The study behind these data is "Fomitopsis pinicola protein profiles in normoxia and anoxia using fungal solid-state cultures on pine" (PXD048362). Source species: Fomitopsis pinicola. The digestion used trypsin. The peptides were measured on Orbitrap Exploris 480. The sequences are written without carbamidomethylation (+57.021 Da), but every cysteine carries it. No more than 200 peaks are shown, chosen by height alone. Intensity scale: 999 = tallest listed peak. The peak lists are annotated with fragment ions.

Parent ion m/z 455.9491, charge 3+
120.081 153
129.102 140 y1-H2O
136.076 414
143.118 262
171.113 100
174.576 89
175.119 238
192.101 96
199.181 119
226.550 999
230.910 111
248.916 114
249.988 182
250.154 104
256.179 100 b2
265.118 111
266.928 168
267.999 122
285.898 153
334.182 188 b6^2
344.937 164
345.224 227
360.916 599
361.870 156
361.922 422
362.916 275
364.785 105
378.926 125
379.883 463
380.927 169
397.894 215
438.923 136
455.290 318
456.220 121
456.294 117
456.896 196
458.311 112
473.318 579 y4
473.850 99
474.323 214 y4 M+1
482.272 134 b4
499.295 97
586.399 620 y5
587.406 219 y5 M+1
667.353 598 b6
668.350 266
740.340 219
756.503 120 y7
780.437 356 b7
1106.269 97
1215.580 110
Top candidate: VRPEQGLLGLRK
Chance of being right: 0.99
Formula: C60H108N20O16
Theoretical neutral mass: 1364.8252 Da
Matched intensity: 28%
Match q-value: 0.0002
Order not fixed by the main ion series: V1-R2, P3-E4, G9-K12